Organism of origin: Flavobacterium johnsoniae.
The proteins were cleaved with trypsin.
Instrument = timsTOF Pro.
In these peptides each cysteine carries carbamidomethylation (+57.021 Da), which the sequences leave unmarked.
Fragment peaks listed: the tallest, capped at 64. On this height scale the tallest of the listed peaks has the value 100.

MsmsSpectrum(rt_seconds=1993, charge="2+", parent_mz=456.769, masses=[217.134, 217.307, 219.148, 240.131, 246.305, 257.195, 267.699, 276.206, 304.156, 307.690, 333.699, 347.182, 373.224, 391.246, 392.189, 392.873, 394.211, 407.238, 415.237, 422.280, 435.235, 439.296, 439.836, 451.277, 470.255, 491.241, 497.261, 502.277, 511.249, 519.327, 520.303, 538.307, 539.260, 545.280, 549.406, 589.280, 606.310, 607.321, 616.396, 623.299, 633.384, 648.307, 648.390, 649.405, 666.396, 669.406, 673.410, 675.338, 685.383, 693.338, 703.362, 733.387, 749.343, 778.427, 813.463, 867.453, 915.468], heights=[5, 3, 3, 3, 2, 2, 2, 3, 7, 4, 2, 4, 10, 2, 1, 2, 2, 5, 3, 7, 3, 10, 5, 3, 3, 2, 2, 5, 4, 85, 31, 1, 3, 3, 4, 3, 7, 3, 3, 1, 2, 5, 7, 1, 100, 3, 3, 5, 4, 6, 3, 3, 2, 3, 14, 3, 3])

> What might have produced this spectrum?
VFFPFKK, 99%

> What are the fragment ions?
y5 = 666.396; y4 = 519.327; y6 = 813.463; PFK internal = 373.224; y6++ = 407.238; FFPF internal = 539.260; a2 = 219.148; y2-H2O = 257.195; y5++ = 333.699; b3 = 394.211

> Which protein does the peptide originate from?
Ni/Fe-hydrogenase, b-type cytochrome subunit (Fjoh_3908, A5FD06), residues 93 to 99.

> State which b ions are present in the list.
b3.